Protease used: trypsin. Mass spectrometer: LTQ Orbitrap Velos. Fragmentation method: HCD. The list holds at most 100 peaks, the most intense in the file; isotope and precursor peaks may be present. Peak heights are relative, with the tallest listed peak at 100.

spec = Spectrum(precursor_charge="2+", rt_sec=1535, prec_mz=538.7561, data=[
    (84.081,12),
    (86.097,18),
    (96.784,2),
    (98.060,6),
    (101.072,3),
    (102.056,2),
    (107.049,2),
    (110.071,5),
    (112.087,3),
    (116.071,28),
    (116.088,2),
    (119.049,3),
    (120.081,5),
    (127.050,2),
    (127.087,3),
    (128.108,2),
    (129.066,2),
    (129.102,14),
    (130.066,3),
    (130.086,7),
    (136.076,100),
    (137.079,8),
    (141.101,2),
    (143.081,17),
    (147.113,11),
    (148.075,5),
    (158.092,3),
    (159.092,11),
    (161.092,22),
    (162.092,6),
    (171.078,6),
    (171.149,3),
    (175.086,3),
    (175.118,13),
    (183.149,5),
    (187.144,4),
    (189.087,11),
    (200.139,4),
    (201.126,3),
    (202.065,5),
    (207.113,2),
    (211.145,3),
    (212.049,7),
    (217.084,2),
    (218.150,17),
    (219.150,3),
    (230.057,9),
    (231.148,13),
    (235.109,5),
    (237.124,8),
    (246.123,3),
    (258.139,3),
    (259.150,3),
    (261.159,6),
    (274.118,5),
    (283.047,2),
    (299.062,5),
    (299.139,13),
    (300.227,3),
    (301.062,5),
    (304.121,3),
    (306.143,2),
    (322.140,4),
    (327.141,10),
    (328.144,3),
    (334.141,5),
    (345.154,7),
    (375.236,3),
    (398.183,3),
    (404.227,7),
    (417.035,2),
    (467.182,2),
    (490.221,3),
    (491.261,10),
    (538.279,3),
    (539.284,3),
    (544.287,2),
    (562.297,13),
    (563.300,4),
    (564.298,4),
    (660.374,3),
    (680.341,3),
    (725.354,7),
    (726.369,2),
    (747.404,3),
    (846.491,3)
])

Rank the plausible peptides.
- STYYASWAK (0.99)

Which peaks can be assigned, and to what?
147.113 = y1 | 218.150 = y2 | 404.227 = y3 | 491.261 = y4 | 562.297 = y5 | 725.354 = y6 | 189.087 = b2 | 129.102 = y1-H2O | 130.086 = y1-NH3 | 200.139 = y2-H2O | 201.126 = y2-NH3 | 544.287 = y5-H2O | 171.078 = b2-H2O | 334.141 = b3-H2O | 161.092 = a2 | 207.113 = internal YA-CO | 235.109 = internal YA | 246.123 = internal SW-CO | 274.118 = internal SW | 322.140 = internal YAS | 345.154 = internal ASW | 84.081 = imm. K-NH3 | 136.076 = imm. Y | 159.092 = imm. W | 137.079 = imm. Y isotope | 563.300 = y5 isotope